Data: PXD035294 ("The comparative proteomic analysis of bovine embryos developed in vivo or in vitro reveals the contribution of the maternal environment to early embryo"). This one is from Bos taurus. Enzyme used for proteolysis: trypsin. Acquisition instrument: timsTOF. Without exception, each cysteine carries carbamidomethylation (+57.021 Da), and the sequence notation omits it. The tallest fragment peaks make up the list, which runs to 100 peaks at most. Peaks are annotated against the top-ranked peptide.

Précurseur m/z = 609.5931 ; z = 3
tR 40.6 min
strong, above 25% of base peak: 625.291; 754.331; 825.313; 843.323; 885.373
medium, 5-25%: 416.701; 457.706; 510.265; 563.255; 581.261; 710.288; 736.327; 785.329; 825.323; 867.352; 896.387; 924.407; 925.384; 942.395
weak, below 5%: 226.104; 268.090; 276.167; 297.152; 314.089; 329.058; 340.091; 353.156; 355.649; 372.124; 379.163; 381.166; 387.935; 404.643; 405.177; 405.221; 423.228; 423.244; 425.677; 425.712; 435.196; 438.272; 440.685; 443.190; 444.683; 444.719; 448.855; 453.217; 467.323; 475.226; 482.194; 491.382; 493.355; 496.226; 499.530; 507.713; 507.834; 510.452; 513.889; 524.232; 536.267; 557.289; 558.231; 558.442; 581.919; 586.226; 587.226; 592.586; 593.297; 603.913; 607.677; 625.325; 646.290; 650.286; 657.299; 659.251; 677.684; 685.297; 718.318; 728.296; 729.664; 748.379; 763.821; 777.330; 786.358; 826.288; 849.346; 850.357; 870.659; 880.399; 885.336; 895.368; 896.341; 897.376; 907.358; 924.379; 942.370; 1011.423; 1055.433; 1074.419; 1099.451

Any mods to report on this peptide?
Yep: oxidation on M6.

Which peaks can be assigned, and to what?
276.167 (y2); 423.228 (y3); 510.265 (y4); 625.291 (y5); 754.331 (y6); 885.373 (y7); 443.190 (y7^2+); 1099.451 (y9); 785.329 (y13^2+); 849.346 (y14^2+); 482.194 (b4); 581.261 (b5); 728.296 (b6); 843.323 (b7); 942.395 (b8); 659.251 (b11^2+); 405.221 (y3-18); 736.327 (y6-18); 867.352 (y7-18); 563.255 (b5-18); 710.288 (b6-18); 355.649 (b6-18^2+); 825.323 (b7-18); 826.288 (b7-17); 924.379 (b8-18); 925.384 (b8-17); 1055.433 (b9-18); 603.913 (precursor-17^3+); 353.156 (internal QSH)

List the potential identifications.
EQSHVM[Oxidation]DVMEDSFTR - 99%

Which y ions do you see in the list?
y2, y3, y4, y5, y6, y7, y9, y13 and y14.

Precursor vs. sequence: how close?
The mass error is -2.0 ppm, as the calculated m/z is 609.5943.

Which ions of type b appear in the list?
b4, b5, b6, b7, b8 and b11.

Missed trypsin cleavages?
Count: 0.